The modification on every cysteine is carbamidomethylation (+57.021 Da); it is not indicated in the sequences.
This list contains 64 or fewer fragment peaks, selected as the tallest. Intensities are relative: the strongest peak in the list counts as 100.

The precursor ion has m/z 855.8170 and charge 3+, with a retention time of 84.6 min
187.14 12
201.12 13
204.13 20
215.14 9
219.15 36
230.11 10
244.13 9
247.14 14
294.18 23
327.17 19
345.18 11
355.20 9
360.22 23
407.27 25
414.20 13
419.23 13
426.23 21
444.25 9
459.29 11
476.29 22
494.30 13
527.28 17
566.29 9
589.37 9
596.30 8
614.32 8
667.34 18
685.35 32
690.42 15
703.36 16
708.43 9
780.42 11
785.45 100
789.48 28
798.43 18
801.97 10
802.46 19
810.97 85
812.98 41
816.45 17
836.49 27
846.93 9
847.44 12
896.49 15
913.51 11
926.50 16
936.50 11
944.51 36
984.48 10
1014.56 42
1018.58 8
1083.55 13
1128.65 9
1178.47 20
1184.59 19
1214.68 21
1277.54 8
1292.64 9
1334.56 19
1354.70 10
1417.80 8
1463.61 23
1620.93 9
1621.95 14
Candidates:
  TAATVTSALQPPVLSLTQPTQVGVGK as its M+1 isotope, 90%
Molecular formula: C113H194N30O37 | Backbone bonds with an ion: 14 of 25 | Taxon: Homo sapiens | Neutral mass: 2564.429 Da (M+1 peak) | Residues whose order the peaks leave open: T1-A3, T6-A8, P11-L14, S15-L16, P19-T20, G23-V24, G25-K26
Annotated peaks: 187.14: internal-LT-CO, 201.12: internal-TV, 204.13: y2, 215.14: internal-LT, 230.11: internal-TQ, 244.13: b3, 294.18: y6^2, 327.17: b4-H2O, 345.18: b4, 360.22: y4, 407.27: internal-PPVL, 426.23: b5-H2O, 444.25: b5, 459.29: y5, 494.30: internal-PPVLS, 527.28: b6-H2O, 614.32: b7-H2O, 685.35: b8-H2O, 703.36: b8, 785.45: y8, 798.43: b9-H2O, 801.97: y16-H2O^2, 802.46: y16-NH3^2, 810.97: y16^2, 816.45: b9, 896.49: y9-NH3, 913.51: y9, 926.50: b10-H2O, 944.51: b10, 1014.56: y10, 1214.68: y12, 1620.93: y16

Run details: Source species: Homo sapiens. Sample conditions: strain: A549; material: cells; treatment: TNF-alpha; extract: FLAG-TNF receptor complex pull-down, in-gel digestion; method: SILAC labelling; fraction: 3. Protein cleavage by trypsin. The method of fragmentation was HCD.